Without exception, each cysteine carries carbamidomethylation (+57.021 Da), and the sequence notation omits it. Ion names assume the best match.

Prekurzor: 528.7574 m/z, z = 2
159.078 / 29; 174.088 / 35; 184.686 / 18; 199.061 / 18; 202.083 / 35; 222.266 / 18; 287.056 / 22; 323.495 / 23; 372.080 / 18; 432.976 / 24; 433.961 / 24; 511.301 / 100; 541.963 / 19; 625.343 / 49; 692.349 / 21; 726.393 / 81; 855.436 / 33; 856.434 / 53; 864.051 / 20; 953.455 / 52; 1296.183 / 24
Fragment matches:
- 511.301: y4
- 726.393: y6
- 625.343: y5
- 174.088: a2
- 202.083: b2
- 855.436: y7
Top hit: NSETNPE[-18.0106]KR
Match confidence: 80%
Other contenders: something unlisted (20%)
Precursor neutral mass: 1055.500 Da

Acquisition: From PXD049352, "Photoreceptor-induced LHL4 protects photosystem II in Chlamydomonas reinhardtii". In terms of species, the sample is from Chlamydomonas reinhardtii. The proteins underwent trypsin digestion. Instrument: Orbitrap Exploris 480.